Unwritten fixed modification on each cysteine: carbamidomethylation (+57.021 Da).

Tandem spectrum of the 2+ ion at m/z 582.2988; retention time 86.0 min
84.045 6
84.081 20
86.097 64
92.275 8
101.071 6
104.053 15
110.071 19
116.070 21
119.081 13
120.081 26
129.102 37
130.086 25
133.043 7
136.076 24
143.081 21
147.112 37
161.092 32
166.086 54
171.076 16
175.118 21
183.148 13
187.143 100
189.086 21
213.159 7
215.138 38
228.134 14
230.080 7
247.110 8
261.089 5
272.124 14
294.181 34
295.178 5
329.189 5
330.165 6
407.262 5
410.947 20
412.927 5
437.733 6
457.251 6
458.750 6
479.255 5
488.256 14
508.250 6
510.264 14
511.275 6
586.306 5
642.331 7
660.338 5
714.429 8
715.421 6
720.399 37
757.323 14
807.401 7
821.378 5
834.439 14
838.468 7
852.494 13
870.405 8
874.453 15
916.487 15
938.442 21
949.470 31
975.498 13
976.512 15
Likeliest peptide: STTCGHLIFK
Certainty: 0.99
Formula: C51H82N14O15S; Precursor mass error: +2.2 ppm; Explained intensity: 41%; Backbone bonds with an ion: 6 of 9; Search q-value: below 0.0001; Residues the ladder does not order: S1-T2, G5-L7
Peaks accounted for: 147.112: y1; 294.181: y2; 407.262: y3; 714.429: y6; 874.453: y7; 437.733: y7^2; 975.498: y8; 488.256: y8^2; 189.086: b2; 757.323: b7; 870.405: b8; 129.102: y1-H2O; 130.086: y1-NH3; 479.255: y8-H2O^2; 171.076: b2-H2O; 272.124: b3-H2O; 161.092: a2; 84.081: imm(K-NH3); 86.097: imm(L/I); 110.071: imm(H); 120.081: imm(F); 133.043: imm(C(cam))

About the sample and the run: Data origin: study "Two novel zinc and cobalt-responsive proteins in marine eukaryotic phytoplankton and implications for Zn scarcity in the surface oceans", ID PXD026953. Peptides were generated by digestion with trypsin. Which instrument? Q Exactive.